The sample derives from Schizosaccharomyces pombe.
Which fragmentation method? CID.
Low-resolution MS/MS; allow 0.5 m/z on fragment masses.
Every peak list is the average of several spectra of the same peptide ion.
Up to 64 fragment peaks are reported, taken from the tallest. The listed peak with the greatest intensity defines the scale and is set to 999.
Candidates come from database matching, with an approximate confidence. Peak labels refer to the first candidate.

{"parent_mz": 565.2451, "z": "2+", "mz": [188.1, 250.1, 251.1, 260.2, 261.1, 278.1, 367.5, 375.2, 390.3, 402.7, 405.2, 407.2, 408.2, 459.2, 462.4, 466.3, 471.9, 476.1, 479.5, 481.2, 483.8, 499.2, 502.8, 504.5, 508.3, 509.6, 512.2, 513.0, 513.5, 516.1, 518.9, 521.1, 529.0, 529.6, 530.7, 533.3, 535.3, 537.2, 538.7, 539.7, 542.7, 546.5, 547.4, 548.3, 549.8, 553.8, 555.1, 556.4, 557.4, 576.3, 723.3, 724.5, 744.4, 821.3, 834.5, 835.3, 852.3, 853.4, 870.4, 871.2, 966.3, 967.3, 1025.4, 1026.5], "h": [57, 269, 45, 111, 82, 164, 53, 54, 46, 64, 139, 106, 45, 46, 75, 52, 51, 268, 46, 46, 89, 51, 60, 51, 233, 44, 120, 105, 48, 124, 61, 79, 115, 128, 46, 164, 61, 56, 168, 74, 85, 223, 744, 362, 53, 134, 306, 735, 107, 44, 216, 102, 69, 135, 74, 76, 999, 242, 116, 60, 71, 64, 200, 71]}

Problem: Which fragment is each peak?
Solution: 250.1 (a2), 260.2 (y2), 278.1 (b2), 375.2 (y3), 407.2 (b3), 508.3 (y8 2+), 537.2 (b4-NH3), 556.4 (p-H2O 2+), 576.3 (y5), 723.3 (y6), 835.3 (y7-NH3), 852.3 (y7), 853.4 (y7 isotope), 870.4 (b7), 966.3 (b8-NH3)

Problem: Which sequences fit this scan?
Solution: NYEM(+15.99)NSDIK
Probability correct: 0.99
Lower-ranked matches: none found

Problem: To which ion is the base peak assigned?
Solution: mz=852.3; ion=y7; description=the last 7 residues (EMNSDIK), charge 1+

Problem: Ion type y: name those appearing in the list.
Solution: y2, y3, y5, y6, y7 and y8.

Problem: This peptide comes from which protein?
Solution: E3 ubiquitin-protein ligase listerin (rkr1, O74349), residues 1178 to 1186.

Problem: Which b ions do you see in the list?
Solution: b2, b3 and b7.